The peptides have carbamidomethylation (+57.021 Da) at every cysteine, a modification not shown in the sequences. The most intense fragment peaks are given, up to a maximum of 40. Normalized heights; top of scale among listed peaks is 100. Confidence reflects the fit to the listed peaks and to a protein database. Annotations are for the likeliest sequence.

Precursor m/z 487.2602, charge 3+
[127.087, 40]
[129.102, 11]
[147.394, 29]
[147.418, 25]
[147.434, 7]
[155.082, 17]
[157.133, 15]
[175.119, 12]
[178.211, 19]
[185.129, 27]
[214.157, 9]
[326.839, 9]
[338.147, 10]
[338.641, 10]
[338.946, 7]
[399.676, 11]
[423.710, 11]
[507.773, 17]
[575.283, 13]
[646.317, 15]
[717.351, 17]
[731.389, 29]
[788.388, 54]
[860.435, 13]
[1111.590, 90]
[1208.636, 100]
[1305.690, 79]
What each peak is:
y1+ +R	175.119
y9++	507.773
y10+ +P	1111.590
y11+ +P	1208.636
y12+ +P	1305.690
b2+ +GP	155.082
a2+	127.087
Candidates: {"GPPPPPTATEPSRR": "high"}
Modified residues: none
Chemical formula: C63H102N20O20
Theoretical neutral mass: 1458.7579 Da
Precursor error: +0.6 ppm
Share of listed intensity explained: 51%
Cleavages seen: 5 of 13
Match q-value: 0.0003
Measured neutral mass: 1458.759 Da

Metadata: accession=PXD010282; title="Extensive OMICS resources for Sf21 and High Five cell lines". The study covers Spodoptera frugiperda and Trichoplusia ni. Conditions of this sample: strain: High Five; material: cells; extract: tryptic peptides, high pH reversed-phase prefractionated; method: MaxQuant Andromeda peak list, HCD FTMS. The proteins had been digested by trypsin. Fragments with a clear isotope pattern were recalculated as singly charged ions.